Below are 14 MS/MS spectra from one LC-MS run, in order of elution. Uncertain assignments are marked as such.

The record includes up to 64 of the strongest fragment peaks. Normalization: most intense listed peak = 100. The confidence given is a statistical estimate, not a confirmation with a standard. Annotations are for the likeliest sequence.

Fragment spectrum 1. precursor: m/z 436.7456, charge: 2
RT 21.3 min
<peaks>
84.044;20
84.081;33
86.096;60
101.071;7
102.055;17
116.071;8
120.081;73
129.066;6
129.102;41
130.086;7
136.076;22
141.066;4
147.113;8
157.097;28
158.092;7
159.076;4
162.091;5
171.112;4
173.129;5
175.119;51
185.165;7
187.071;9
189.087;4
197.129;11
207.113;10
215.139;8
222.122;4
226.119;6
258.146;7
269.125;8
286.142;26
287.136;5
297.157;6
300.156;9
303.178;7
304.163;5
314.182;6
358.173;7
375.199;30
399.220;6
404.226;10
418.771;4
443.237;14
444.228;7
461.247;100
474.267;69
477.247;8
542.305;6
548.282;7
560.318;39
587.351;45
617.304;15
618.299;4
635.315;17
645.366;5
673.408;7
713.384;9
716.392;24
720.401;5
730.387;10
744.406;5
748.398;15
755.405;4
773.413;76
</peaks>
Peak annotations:
175.119: y1
304.163: y2
375.199: y3
474.267: y4
587.351: y5
716.392: y6
773.413: y7
157.097: b2
286.142: b3
399.220: b4
158.092: y1-17
287.136: y2-17
358.173: y3-17
755.405: y7-18
129.102: a2
258.146: a3
159.076: GE-28 internal
171.112: VA internal
187.071: GE internal
300.156: GEI internal
84.044: E-18 immonium
86.096: L/I immonium
102.055: E immonium
Potential peptides:
- VGEIVAER (secure)
Formula: C37H65N11O13 | Organism: Pisum sativum | Order not shown by the fragments: none

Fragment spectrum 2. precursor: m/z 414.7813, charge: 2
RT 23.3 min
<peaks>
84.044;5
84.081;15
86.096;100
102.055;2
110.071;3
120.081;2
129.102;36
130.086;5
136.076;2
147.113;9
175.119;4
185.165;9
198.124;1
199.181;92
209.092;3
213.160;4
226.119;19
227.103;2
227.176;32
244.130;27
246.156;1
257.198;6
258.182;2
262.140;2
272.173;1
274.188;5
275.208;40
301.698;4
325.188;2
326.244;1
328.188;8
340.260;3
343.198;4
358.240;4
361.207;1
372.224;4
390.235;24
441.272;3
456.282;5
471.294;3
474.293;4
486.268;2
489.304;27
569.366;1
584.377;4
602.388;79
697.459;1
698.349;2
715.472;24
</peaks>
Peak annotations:
147.113: y1
275.208: y2
390.235: y3
489.304: y4
602.388: y5
301.698: y5^2
715.472: y6
358.240: y6^2
227.176: b2
340.260: b3
129.102: y1-18
130.086: y1-17
257.198: y2-18
258.182: y2-17
372.224: y3-18
471.294: y4-18
584.377: y5-18
697.459: y6-18
199.181: a2
185.165: LV-28 internal
213.160: LV internal
244.130: DK internal
326.244: LLV internal
328.188: LVD internal
343.198: VDK internal
441.272: LLVD internal
456.282: LVDK internal
84.081: K-17 immonium
86.096: L/I immonium
Potential peptides:
- LLLVDKK (secure)
Formula: C39H73N9O10 | Order not shown by the fragments: none

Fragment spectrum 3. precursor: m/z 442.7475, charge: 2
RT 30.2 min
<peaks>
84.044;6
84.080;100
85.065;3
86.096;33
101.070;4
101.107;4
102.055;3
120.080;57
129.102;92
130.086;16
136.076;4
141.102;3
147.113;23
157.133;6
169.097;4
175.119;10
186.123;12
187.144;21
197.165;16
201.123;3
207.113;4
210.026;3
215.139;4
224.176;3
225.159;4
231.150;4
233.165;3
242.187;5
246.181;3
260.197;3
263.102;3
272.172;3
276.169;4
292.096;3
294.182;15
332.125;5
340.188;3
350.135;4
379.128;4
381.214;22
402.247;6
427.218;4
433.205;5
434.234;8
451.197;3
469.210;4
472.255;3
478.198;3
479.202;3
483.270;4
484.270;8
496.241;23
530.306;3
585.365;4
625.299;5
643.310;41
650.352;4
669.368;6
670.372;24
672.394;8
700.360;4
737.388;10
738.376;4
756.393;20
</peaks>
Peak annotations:
147.113: y1
294.182: y2
643.310: y5
756.393: y6
242.187: b2
738.376: b6
129.102: y1-18
130.086: y1-17
276.169: y2-18
625.299: y5-18
224.176: b2-18
225.159: b2-17
340.188: b3-17
427.218: b4-17
101.107: a1
434.234: prec-17^2
332.125: DSF-18 internal
350.135: DSF internal
84.080: K-17 immonium
86.096: L/I immonium
120.080: F immonium
Potential peptides:
- KIDSFFK (probable)
Formula: C43H65N9O11 | Organism: Pisum sativum | Order not shown by the fragments: D3-F5

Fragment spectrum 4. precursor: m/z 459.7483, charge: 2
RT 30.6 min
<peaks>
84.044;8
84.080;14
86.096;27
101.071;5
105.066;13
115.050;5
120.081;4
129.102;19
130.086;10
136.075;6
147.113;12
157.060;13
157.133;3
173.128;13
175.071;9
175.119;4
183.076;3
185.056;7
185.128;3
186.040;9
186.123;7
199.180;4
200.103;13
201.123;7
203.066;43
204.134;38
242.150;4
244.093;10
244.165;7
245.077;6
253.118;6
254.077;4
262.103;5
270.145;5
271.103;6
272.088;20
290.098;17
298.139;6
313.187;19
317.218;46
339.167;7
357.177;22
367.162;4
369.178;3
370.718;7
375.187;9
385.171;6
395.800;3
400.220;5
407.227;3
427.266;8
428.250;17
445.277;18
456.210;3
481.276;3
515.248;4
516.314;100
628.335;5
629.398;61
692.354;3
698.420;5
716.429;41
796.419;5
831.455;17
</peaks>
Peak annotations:
175.119: y1
516.314: y4
629.398: y5
716.429: y6
831.455: y7
203.066: b2
290.098: b3
698.420: y6-18
407.227: y7-18^2
185.056: b2-18
272.088: b3-18
385.171: b4-18
175.071: a2
262.103: a3
173.128: SL-28 internal
201.123: SL internal
86.096: L/I immonium
Potential peptides:
- SDSLLIDR (uncertain)
- SDLSLIDR (outside chance)

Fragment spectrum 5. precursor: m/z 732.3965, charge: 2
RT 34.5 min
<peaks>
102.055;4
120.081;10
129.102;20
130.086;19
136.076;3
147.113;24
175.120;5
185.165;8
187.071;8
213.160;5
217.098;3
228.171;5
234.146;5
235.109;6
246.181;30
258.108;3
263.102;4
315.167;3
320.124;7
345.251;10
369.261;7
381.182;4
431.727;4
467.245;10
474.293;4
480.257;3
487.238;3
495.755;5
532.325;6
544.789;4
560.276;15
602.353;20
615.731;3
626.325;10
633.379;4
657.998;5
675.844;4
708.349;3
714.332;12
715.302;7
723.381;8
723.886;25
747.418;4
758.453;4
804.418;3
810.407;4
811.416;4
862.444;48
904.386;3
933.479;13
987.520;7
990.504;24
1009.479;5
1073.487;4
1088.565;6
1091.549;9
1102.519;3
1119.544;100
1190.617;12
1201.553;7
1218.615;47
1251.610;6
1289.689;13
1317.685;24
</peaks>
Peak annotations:
147.113: y1
246.181: y2
345.251: y3
474.293: y4
602.353: y6
369.261: b3
532.325: b4
633.379: b5
747.418: b6
862.444: b7
431.727: b7^2
933.479: b8
467.245: b8^2
990.504: b9
495.755: b9^2
1119.544: b10
560.276: b10^2
1218.615: b11
1317.685: b12
129.102: y1-18
130.086: y1-17
228.171: y2-18
1289.689: y12-18
487.238: b9-17^2
1102.519: b10-17
1091.549: a10
1190.617: a11
723.886: prec-17^2
185.165: LV-28 internal
187.071: DA internal
213.160: LV internal
258.108: AGE internal
102.055: E immonium
136.076: Y immonium
Potential peptides:
- RLVYTNDAGEVVK (secure)
Formula: C64H106N18O21 | Order not shown by the fragments: R1-V3

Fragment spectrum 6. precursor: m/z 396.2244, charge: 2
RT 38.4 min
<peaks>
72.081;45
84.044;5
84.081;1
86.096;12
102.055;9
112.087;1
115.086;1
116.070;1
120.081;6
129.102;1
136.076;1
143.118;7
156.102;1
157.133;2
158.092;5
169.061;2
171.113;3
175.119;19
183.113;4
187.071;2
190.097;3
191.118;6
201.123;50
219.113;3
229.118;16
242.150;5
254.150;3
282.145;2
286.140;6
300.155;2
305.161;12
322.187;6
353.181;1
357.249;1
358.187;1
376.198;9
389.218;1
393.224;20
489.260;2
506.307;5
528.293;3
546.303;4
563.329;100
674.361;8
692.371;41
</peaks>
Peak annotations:
175.119: y1
322.187: y2
393.224: y3
506.307: y4
563.329: y5
692.371: y6
229.118: b2
286.140: b3
158.092: y1-17
305.161: y2-17
376.198: y3-17
546.303: y5-17
674.361: y6-18
201.123: a2
143.118: GI-28 internal
169.061: EG-18 internal
171.113: GI internal
187.071: EG internal
191.118: AF-28 internal
219.113: AF internal
242.150: GIA internal
282.145: EGI-18 internal
300.155: EGI internal
389.218: GIAF internal
72.081: V immonium
84.044: E-18 immonium
86.096: L/I immonium
102.055: E immonium
112.087: R-17 immonium
120.081: F immonium
Potential peptides:
- VEGIAFR (secure)
Formula: C36H58N10O10 | Organism: Pisum sativum | Order not shown by the fragments: none

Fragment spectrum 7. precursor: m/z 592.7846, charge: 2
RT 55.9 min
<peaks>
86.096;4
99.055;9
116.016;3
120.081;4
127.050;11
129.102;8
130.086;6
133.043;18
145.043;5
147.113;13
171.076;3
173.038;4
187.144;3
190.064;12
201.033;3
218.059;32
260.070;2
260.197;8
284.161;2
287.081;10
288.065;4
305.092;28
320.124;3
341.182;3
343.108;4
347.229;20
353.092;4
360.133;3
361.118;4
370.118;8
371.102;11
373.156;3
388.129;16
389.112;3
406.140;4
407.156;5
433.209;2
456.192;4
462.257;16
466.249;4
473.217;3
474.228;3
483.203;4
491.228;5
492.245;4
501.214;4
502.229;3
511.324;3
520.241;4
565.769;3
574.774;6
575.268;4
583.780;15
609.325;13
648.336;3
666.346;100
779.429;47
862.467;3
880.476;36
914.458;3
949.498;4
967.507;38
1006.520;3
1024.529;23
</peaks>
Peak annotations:
147.113: y1
260.197: y2
347.229: y3
462.257: y4
609.325: y5
666.346: y6
779.429: y7
880.476: y8
967.507: y9
1024.529: y10
218.059: b2
305.092: b3
406.140: b4
129.102: y1-18
130.086: y1-17
648.336: y6-18
862.467: y8-18
949.498: y9-18
1006.520: y10-18
287.081: b3-18
388.129: b4-18
501.214: b5-18
133.043: a1
190.064: a2
583.780: prec-18^2
320.124: GFD internal
407.156: GFDS internal
433.209: LGFD internal
86.096: L/I immonium
120.081: F immonium
Potential peptides:
- C[+57.0215]GSTLGFDSLK (secure)
Formula: C50H81N13O18S | Organism: Pisum sativum | Order not shown by the fragments: none

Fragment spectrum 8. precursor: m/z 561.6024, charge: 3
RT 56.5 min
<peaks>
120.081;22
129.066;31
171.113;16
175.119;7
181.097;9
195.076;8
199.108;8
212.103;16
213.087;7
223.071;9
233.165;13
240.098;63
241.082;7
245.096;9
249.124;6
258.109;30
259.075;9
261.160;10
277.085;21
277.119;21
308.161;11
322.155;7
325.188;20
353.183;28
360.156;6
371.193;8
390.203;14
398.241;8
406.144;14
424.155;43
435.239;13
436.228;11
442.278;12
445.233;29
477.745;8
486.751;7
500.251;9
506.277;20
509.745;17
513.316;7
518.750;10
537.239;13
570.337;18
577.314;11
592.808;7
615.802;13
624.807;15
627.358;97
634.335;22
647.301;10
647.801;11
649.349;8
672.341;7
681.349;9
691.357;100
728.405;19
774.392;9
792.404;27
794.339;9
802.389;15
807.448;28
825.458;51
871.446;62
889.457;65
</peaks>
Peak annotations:
175.119: y1
322.155: y2
435.239: y3
506.277: y4
577.314: y5
634.335: y6
691.357: y7
792.404: y8
889.457: y9
445.233: y9^2
518.750: y10^2
258.109: b2
371.193: b3
647.301: b5
794.339: b6
442.278: y4-64
513.316: y5-64
570.337: y6-64
627.358: y7-64
728.405: y8-64
774.392: y8-18
825.458: y9-64
871.446: y9-18
436.228: y9-18^2
486.751: y10-64^2
509.745: y10-18^2
647.801: y12-18^2
240.098: b2-18
241.082: b2-17
353.183: b3-18
500.251: b4-18
129.066: GA internal
171.113: PT-28 internal
181.097: PT-18 internal
199.108: PT internal
233.165: IF-28 internal
245.096: M[+15.9949]P internal
249.124: FE-28 internal
259.075: EM[+15.9949]-18 internal
261.160: IF internal
277.085: EM[+15.9949] internal
277.119: FE internal
390.203: IFE internal
406.144: FEM[+15.9949]-18 internal
424.155: FEM[+15.9949] internal
537.239: IFEM[+15.9949] internal
120.081: F immonium
Potential peptides:
- EQIFEM[+15.9949]PTGGAAIM[+15.9949]R (secure)
Formula: C71H115N19O24S2 | Order not shown by the fragments: E1-Q2, F4-E5

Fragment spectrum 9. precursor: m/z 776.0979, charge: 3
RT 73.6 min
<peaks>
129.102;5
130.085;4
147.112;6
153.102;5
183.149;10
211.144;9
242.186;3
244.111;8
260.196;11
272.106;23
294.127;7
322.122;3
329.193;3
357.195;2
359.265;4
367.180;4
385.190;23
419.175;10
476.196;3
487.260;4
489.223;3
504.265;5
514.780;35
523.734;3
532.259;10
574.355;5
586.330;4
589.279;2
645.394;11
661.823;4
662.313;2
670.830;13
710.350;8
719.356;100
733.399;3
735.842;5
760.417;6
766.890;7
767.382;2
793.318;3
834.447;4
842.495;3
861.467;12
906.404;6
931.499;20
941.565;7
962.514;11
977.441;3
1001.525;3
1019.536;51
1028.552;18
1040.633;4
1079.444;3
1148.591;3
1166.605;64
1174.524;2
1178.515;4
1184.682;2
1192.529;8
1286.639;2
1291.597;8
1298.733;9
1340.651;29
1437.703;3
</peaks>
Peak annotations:
329.193: y3
487.260: y5
586.330: y6
733.399: y7
834.447: y8
931.499: y9
1028.552: y10
514.780: y10^2
1286.639: y13
504.265: b5
842.495: b8
941.565: b9
1040.633: b10
1184.682: b12
1298.733: b13
Potential peptides:
- TTSTLKPIVVSGNPPTFVSAPGR (secure)
Formula: C104H172N28O32 | Organism: Pisum sativum | Order not shown by the fragments: T1-L5, K6-I8, S11-G12, S19-A20, P21-R23

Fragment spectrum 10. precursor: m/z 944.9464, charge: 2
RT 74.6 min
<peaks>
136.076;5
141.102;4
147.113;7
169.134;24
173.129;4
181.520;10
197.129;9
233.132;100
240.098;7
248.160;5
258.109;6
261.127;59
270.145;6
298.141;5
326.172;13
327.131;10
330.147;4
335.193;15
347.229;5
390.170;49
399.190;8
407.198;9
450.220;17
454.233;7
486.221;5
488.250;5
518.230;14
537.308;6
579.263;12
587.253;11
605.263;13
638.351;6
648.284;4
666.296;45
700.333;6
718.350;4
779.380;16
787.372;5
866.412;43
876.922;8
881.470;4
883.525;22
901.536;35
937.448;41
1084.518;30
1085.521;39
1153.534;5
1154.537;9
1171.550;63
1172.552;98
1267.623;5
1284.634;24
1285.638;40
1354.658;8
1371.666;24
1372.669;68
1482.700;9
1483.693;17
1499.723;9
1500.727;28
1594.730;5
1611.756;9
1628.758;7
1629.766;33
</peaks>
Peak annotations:
147.113: y1
248.160: y2
335.193: y3
450.220: y4
579.263: y5
666.296: y6
779.380: y7
866.412: y8
937.448: y9
1084.518: y10
1171.550: y11
1284.634: y12
1371.666: y13
1499.723: y14
1628.758: y15
261.127: b2
390.170: b3
518.230: b4
605.263: b5
718.350: b6
648.284: y6-18
1153.534: y11-18
1482.700: y14-17
1611.756: y15-17
197.129: b2-64
326.172: b3-64
454.233: b4-64
587.253: b5-18
700.333: b6-18
787.372: b7-18
233.132: a2
240.098: EQ-18 internal
258.109: EQ internal
1085.521: y10 13C
Potential peptides:
- M[+15.9949]IEQSLSFASLSEDSTK (secure)
Formula: C79H129N19O32S | Organism: Pisum sativum | Order not shown by the fragments: M1-I2

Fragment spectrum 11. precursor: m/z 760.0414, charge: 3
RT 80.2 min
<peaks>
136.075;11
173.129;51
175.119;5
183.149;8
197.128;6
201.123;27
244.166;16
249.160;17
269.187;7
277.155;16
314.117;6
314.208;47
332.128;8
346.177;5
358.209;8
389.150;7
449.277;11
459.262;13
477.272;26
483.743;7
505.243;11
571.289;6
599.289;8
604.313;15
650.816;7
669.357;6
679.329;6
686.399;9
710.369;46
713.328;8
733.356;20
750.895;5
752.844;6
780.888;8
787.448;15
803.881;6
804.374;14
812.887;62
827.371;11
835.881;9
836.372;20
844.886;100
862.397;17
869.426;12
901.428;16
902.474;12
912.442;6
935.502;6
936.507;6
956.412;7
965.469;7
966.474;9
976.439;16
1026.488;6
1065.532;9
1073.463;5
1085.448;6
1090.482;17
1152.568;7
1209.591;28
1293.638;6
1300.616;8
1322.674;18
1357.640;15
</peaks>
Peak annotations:
244.166: y2
358.209: y3
505.243: y4
604.313: y5
733.356: y6
862.397: y7
976.439: y8
1090.482: y9
1300.616: y11
650.816: y11^2
1357.640: y12
679.329: y12^2
752.844: y13^2
844.886: y15^2
901.428: y16^2
201.123: b2
314.208: b3
477.272: b4
669.357: y6-64
912.442: y8-64
1026.488: y9-64
1073.463: y9-17
1293.638: y12-64
812.887: y15-64^2
835.881: y15-18^2
836.372: y15-17^2
869.426: y16-64^2
459.262: b4-18
173.129: a2
449.277: a4
249.160: LY-28 internal
277.155: LY internal
314.117: PSM[+15.9949]-18 internal
332.128: PSM[+15.9949] internal
389.150: PSM[+15.9949]G internal
599.289: PSM[+15.9949]GPL internal
136.075: Y immonium
Potential peptides:
- SILYIPSM[+15.9949]GPLNNEEVM[+15.9949]NPK (secure)
Formula: C99H160N24O33S2 | Organism: Pisum sativum | Order not shown by the fragments: S1-I2, P6-S7, P10-L11, P19-K20

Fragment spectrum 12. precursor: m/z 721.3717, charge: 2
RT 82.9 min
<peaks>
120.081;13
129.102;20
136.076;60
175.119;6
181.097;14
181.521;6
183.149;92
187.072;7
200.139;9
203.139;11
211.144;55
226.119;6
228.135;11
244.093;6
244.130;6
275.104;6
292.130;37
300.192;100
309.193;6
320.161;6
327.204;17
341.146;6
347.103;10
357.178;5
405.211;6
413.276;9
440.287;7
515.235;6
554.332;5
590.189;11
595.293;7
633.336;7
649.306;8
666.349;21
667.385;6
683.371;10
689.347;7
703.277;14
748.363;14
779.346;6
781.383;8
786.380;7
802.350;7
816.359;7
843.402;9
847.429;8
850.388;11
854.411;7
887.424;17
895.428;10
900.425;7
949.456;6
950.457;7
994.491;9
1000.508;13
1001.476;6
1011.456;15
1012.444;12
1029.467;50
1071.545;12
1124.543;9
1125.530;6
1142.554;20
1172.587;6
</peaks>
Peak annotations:
203.139: y2
300.192: y3
413.276: y4
228.135: b2
327.204: b3
440.287: b4
554.332: b5
683.371: b6
843.402: b7
900.425: b8
1029.467: b9
1142.554: b10
309.193: b3-18
666.349: b6-17
1011.456: b9-18
1012.444: b9-17
1124.543: b10-18
1125.530: b10-17
200.139: a2
1001.476: a9
347.103: EC[+57.0215]G internal
357.178: INE internal
Potential peptides:
- QVVINEC[+57.0215]GELPIA (secure)
Formula: C62H104N16O21S | Organism: Pisum sativum | Order not shown by the fragments: Q1-V2, I12-A13

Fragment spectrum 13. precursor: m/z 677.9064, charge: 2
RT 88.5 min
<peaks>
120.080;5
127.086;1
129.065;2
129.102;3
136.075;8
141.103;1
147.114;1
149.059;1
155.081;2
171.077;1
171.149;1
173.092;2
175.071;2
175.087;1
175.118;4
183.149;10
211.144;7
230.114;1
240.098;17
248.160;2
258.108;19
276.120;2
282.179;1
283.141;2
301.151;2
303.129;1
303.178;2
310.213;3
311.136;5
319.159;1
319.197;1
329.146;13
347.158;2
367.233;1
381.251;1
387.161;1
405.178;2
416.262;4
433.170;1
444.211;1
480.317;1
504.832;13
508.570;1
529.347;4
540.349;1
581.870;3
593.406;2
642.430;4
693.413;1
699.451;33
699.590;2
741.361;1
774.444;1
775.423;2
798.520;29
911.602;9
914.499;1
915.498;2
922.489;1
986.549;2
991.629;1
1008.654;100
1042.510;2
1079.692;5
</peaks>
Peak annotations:
175.118: y1
303.178: y2
416.262: y3
529.347: y4
642.430: y5
699.451: y6
798.520: y7
911.602: y8
1008.654: y9
504.832: y9^2
1079.692: y10
540.349: y10^2
175.071: b2
276.120: b3
347.158: b4
444.211: b5
991.629: y9-17
581.870: y11-18^2
258.108: b3-18
329.146: b4-18
319.159: a4
155.081: TA-18 internal
173.092: TA internal
183.149: PI-28 internal
211.144: PI internal
282.179: API internal
310.213: PIV internal
367.233: PIVG internal
381.251: APIV internal
480.317: PIVGL internal
593.406: PIVGLI internal
Potential peptides:
- SSTAPIVGLILQR (secure)
Formula: C60H107N17O18 | Organism: Pisum sativum | Order not shown by the fragments: none

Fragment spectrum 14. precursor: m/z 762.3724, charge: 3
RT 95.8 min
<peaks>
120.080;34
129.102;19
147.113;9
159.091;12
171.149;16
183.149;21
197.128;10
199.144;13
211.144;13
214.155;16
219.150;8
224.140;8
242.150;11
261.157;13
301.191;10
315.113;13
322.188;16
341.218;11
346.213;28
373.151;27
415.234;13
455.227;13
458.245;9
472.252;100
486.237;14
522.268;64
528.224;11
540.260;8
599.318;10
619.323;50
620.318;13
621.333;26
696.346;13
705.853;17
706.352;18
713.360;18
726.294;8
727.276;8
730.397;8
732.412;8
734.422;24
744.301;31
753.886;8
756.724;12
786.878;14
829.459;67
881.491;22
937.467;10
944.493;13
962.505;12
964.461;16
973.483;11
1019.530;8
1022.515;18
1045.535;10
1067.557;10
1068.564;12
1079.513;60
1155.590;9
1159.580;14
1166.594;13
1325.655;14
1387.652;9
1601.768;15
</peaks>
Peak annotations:
147.113: y1
261.157: y2
472.252: y4
619.323: y5
732.412: y6
829.459: y7
415.234: y7^2
944.493: y8
1045.535: y9
1159.580: y10
786.878: y14^2
373.151: b3
486.237: b4
599.318: b5
713.360: b6
129.102: y1-18
455.227: y4-17
696.346: b6-17
315.113: PGC[+57.0215] internal
341.218: ILN internal
528.224: PGC[+57.0215]VN internal
120.080: F immonium
159.091: W immonium
Potential peptides:
- WADILNPGC[+57.0215]VNTDPIFPNNK (secure)
Formula: C102H153N27O31S | Organism: Pisum sativum | Order not shown by the fragments: W1-D3, P7-V10, P17-N18

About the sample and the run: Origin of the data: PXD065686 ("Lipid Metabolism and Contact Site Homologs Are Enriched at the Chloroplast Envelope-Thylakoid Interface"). Sample species: Lathyrus oleraceus. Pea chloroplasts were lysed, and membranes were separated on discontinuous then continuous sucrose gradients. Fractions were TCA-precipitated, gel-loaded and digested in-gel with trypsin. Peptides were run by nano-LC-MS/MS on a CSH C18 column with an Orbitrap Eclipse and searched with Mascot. The sample: material: chloroplast membrane fraction; extract: sucrose gradient membrane fraction, in-gel tryptic digest. The proteins had been digested by trypsin. The experiment used Orbitrap Eclipse as its mass spectrometer.